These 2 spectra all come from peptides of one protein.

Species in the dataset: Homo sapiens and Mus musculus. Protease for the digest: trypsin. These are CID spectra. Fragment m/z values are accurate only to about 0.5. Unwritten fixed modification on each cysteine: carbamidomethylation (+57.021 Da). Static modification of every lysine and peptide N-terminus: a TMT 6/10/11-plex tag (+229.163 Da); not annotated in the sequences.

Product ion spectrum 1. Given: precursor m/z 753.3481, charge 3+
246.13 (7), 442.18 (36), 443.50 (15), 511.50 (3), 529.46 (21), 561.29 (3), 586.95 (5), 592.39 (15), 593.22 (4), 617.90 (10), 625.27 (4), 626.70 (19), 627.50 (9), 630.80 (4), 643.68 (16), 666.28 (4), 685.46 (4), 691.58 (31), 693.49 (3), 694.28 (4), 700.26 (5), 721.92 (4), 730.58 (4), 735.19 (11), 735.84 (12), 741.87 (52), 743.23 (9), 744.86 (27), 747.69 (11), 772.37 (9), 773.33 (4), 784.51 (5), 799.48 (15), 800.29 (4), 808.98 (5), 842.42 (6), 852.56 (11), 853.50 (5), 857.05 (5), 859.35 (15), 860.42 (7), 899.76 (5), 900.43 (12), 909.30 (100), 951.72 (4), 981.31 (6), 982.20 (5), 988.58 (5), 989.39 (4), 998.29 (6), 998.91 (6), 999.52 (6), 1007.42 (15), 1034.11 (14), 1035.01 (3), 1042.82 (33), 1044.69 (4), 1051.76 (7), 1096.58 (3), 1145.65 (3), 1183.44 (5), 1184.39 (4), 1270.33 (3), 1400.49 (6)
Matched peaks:
y2	246.13
y4	442.18
y7	772.37
y8	859.35
y9	988.58
b4	666.28
b6	852.56
b7	981.31
b8	1096.58
b9	1183.44
b9^2	592.39
b11^2	700.26
b15^2	909.30
b17^2	1007.42
b18^2	1042.82
y6-H2O	625.27
y8-NH3	842.42
b10-H2O^2	626.70
b11-H2O^2	691.58
b13-H2O^2	799.48
y5 or y10-H2O^2	529.46
parent-H2O^3	747.69
y7 iso1	773.33
b6 iso1	853.50
y8 iso1	860.42
b9 iso1	1184.39
Sequence: ASYDSVEDSSESENSPVAR
Match confidence: 99%

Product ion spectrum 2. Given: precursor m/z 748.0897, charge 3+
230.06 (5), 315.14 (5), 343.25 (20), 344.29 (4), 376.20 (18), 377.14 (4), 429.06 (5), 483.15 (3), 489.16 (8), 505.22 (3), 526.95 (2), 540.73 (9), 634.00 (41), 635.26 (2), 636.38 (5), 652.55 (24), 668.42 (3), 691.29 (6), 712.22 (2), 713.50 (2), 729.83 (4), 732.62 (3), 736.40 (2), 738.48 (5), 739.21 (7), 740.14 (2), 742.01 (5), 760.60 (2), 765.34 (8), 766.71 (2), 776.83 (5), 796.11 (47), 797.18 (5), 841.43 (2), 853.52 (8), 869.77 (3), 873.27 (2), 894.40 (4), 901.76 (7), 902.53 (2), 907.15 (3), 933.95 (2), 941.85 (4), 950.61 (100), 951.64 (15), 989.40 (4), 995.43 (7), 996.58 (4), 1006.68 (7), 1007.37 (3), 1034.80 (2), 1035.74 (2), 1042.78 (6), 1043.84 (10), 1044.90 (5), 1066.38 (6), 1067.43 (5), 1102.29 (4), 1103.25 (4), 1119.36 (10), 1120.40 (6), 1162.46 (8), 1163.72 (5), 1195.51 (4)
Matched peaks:
y1	376.20
y2	505.22
y4	691.29
y9	1162.46
y11^2	796.11
y12^2	853.52
y14^2	950.61
b1	343.25
b4	652.55
b6^2	540.73
b9^2	668.42
b14^2	933.95
a1	315.14
y14^3 or y3	634.00
y1 iso1	377.14
Sequence: LPPDAKPSASEGEEK
Match confidence: 99%

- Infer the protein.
  Protein piccolo (Pclo, Q9QYX7, Mus musculus).